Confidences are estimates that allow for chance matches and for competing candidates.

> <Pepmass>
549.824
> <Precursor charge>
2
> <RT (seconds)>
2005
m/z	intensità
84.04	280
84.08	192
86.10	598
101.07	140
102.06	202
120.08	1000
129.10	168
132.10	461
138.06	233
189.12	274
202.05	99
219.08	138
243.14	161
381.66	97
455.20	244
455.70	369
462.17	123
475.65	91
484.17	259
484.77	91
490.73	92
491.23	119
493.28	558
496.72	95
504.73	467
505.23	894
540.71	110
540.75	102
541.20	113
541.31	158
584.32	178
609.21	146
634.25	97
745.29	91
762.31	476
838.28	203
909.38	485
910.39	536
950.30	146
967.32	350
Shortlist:
1. RLQGEVQRL [45%]
2. something unlisted [55%]
Neutral mass: 1097.633 Da
Fragment ions: {"84.04": "E-H2O immonium", "86.10": "L/I immonium", "101.07": "Q immonium", "102.06": "E immonium", "132.10": "y1", "541.31": "p-NH3++", "584.32": "b5"}

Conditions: The origin of the sample is Homo sapiens. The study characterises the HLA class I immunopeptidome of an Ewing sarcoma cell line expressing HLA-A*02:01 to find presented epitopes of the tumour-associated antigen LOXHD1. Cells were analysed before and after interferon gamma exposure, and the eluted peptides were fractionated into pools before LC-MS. Sample conditions: run type: fraction series; strain: SK-N-MC expressing HLA-A*02:01; material: cells; health: Ewing sarcoma; treatment: interferon gamma; dose: 100 IU/mL; time: 24 h; extract: HLA class I peptides (bb7.2 immunoprecipitation); fraction: 5. The experiment did not involve protease digestion of the sample. Fragmentation by HCD; spectra measured on Orbitrap Fusion.